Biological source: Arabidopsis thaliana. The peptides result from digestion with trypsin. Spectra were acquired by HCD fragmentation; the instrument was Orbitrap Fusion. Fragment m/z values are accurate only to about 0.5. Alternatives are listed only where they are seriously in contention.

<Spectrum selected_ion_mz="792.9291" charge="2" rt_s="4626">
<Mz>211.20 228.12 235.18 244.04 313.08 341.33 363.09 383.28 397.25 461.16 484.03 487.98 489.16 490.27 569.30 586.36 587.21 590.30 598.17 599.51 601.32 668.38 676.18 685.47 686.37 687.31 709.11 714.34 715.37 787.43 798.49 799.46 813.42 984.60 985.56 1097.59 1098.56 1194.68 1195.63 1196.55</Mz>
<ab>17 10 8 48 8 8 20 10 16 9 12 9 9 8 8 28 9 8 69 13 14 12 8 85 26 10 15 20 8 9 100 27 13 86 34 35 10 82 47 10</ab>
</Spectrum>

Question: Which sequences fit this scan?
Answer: AGDFPLWLSPVQVR - near certain

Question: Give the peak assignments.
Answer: {"b3": 244.04, "a4": 363.09, "y10^2 or y5": 598.17, "b6": 601.32, "y6-17": 668.38, "y6": 685.47, "y6 13C": 686.37, "b7": 787.43, "y7": 798.49, "y7 13C": 799.46, "y8": 984.60, "y8 13C": 985.56, "y9": 1097.59, "y9 13C": 1098.56, "y10": 1194.68, "y10 13C": 1195.63}